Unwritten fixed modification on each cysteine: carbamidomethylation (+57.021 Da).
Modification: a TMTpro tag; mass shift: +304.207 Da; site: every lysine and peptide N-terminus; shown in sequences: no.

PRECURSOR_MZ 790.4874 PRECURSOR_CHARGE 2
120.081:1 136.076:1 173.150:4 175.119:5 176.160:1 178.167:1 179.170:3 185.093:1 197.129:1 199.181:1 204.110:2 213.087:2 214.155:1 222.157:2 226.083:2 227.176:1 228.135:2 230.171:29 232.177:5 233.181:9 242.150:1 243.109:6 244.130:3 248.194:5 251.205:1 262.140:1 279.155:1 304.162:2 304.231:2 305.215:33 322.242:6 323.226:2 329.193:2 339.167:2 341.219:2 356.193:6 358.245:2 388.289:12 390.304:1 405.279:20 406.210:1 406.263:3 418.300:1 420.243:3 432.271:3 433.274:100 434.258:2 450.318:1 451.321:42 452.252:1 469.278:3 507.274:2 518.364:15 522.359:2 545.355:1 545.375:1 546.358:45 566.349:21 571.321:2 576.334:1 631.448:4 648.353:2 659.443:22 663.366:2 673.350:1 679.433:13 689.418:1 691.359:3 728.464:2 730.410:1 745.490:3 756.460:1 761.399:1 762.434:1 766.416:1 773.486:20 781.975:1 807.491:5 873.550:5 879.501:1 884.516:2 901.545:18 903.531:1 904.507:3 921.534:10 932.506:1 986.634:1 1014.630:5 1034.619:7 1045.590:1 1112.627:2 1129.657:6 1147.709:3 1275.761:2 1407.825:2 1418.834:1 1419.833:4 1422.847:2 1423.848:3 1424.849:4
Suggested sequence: QILNQIDK, near certain
Formula: C58[13C]14H124N14[15N]4O20
Error: +0.8 ppm
Matched intensity: 71%
Cleavages seen: 7 of 7
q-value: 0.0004
Neutral mass: 1578.960 Da
Residues the ladder does not order: none
Marked peaks: 199.181 IL-CO internal, 214.155 QI-CO internal, 227.176 IL internal, 228.135 LN internal, 242.150 QI internal, 243.109 NQ internal, 305.215 intact tag, 341.219 ILN internal, 356.193 LNQ internal, 405.279 a1+, 433.274 b1+, 451.321 y1+, 469.278 ILNQ internal, 518.364 a2+, 546.358 b2+, 566.349 y2+, 631.448 a3+, 659.443 b3+, 679.433 y3+, 745.490 a4+, 756.460 b4-NH3+, 773.486 b4+, 781.975 precursor-NH3++, 807.491 y4+, 873.550 a5+, 884.516 b5-NH3+, 901.545 b5+, 903.531 y5-H2O+, 904.507 y5-NH3+, 921.534 y5+, 986.634 a6+, 1014.630 b6+, 1034.619 y6+, 1112.627 b7-NH3+, 1129.657 b7+, 1147.709 y7+

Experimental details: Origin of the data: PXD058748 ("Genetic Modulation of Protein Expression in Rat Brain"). The sample was prepared from Rattus norvegicus. Sample conditions: material: whole brain. Enzyme used for proteolysis: trypsin. Acquisition details: instrument Orbitrap Fusion, fragmentation HCD.